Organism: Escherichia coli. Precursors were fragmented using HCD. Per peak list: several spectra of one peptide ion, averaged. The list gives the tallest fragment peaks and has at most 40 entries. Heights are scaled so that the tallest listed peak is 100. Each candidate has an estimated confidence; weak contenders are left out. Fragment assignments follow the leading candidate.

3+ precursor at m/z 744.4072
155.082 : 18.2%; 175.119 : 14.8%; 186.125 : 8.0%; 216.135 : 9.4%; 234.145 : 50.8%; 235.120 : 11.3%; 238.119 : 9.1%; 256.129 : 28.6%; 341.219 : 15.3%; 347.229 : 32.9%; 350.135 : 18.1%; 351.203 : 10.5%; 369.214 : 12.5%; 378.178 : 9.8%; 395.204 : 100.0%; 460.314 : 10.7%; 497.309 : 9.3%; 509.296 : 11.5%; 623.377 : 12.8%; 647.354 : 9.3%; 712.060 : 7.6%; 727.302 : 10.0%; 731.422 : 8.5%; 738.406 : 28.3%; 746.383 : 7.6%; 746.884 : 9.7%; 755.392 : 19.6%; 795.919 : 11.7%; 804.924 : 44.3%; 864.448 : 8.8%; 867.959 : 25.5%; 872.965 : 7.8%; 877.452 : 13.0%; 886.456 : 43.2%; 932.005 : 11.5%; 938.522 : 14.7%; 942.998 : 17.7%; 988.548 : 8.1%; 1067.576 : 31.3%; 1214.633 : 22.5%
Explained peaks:
y2: 234.145
y3: 347.229
y4: 460.314
y5: 623.377
y8: 938.522
y10: 1214.633
y14++: 867.959
y15++: 932.005
y16++: 988.548
y18+++: 712.060
b2: 155.082
b3: 256.129
b4: 369.214
b5: 497.309
b7: 731.422
b9++: 509.296
b11++: 647.354
b13++: 755.392
b14++: 804.924
b15++: 886.456
b16++: 942.998
y2-H2O: 216.135
b3-H2O: 238.119
b4-H2O: 351.203
b13-H2O++: 746.383
b13-NH3++: 746.884
b14-H2O++: 795.919
b15-H2O++: 877.452
a4: 341.219
parent-H2O+++: 738.406
internal PH: 235.120
Candidate sequences: {"PGTIKPHTK[+57.0215]FESEVYILSK": "fair", "PGTIKPH[+57.0215]TKFESEVYILSK": "speculative"}
Same sequence; the site is what is uncertain.